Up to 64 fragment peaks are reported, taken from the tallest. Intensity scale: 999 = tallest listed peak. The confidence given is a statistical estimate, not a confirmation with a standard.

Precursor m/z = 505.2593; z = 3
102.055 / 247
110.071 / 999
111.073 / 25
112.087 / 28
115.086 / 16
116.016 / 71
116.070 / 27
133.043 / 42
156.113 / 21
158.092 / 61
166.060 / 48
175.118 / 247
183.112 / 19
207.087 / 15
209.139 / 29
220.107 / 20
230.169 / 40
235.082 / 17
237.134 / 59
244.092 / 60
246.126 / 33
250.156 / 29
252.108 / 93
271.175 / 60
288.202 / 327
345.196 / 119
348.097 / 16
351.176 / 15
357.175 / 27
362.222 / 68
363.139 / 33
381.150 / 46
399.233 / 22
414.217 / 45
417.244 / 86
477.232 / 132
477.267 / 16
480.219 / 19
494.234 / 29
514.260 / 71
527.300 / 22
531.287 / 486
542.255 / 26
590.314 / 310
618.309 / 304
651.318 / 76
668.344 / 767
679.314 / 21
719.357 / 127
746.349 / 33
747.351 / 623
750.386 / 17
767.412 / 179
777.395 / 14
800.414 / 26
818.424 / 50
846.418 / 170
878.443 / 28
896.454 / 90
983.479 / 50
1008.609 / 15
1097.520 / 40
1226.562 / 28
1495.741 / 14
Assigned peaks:
102.055	immonium E
110.071	immonium H
111.073	immonium H M+1
112.087	immonium R-NH3
133.043	immonium C(cam)
158.092	y1-NH3
175.118	y1
209.139	VH-CO internal
230.169	cleaved tag
237.134	VH internal
244.092	NE internal
252.108	HN internal
271.175	y2-NH3
288.202	y2
345.196	b1
351.176	VHN internal
357.175	NEL internal
363.139	HNE-H2O internal
381.150	HNE internal
399.233	y3-H2O
417.244	y3
477.232	a2
480.219	EVHN internal
494.234	HNEL internal
514.260	y4-NH3
531.287	y4
590.314	a3
618.309	b3
651.318	y5-NH3
668.344	y5
719.357	a4
747.351	b4
750.386	y6-NH3
767.412	y6
818.424	a5
846.418	b5
878.443	y7-H2O
896.454	y7
983.479	b6
1097.520	b7
1226.562	b8
Possible identities:
  (tmt)-DC(cam)IEVHNELR 0.99
Mods: a TMT 6/10/11-plex tag on the N-terminus and carbamidomethylation on C2 | Cleavages seen: 8 of 9 | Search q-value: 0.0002 | Residues whose order the peaks leave open: C2-I3

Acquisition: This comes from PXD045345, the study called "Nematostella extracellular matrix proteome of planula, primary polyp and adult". Biological source: Nematostella vectensis. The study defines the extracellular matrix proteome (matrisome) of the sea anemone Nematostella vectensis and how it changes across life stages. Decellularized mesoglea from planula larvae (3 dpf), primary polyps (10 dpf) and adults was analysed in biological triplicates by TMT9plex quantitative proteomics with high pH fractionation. The sample: material: decellularized mesoglea (extracellular matrix). Proteins were digested with trypsin. Instrument: Q Exactive.